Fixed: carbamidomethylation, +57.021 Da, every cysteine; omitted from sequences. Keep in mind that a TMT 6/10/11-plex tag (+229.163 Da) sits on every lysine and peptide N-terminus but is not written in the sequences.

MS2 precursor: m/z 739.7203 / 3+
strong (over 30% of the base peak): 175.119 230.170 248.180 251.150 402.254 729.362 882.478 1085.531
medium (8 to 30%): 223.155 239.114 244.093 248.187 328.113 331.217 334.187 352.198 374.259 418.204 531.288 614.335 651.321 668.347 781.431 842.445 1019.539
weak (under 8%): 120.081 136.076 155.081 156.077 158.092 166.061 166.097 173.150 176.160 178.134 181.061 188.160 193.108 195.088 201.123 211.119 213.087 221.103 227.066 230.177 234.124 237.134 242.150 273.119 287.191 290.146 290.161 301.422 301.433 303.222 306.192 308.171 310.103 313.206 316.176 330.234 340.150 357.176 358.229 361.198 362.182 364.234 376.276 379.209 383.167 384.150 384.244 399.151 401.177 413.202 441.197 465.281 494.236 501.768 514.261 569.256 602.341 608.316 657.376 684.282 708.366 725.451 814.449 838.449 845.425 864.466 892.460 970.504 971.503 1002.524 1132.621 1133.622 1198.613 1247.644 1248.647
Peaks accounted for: [(175.119, "y1"), (290.146, "y2"), (418.204, "y3"), (531.288, "y4"), (668.347, "y5"), (781.431, "y6"), (882.478, "y7"), (1019.539, "y8"), (1132.621, "y9"), (1247.644, "y10"), (331.217, "b1"), (402.254, "b2"), (614.335, "b4"), (729.362, "b5"), (842.445, "b6"), (970.504, "b7"), (1085.531, "b8"), (1198.613, "b9"), (158.092, "y1-NH3"), (273.119, "y2-NH3"), (401.177, "y3-NH3"), (514.261, "y4-NH3"), (651.321, "y5-NH3"), (864.466, "y7-H2O"), (384.244, "b2-H2O"), (303.222, "a1"), (374.259, "a2"), (814.449, "a6"), (211.119, "int(HT-CO)"), (213.087, "int(PD)"), (221.103, "int(HT-H2O)"), (223.155, "int(LH-CO)"), (239.114, "int(HT)"), (242.150, "int(LQ)"), (244.093, "int(QD)"), (251.150, "int(LH)"), (328.113, "int(PDD)"), (334.187, "int(LHT-H2O)"), (352.198, "int(LHT)"), (357.176, "int(DLQ)"), (364.234, "int(LHL)"), (379.209, "int(HLQ)"), (399.151, "int(APDD)"), (441.197, "int(PDDL)"), (465.281, "int(LHTL)"), (494.236, "int(QDLH)"), (569.256, "int(PDDLQ)"), (684.282, "int(PDDLQD)"), (230.170, "whole tag")]
Ranking:
1. TAPDDLQDLHTLHLQDR [0.99]
Calculated monoisotopic mass: 2216.1388 Da; Mass error: +0.1 ppm; Matched intensity: 76%; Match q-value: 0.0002; Observed mass: 2216.139 Da

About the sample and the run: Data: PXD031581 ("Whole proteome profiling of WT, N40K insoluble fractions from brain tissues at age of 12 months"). The sample was taken from Mus musculus. Cleaved with trypsin. Fragmentation: HCD; instrument: Q Exactive HF.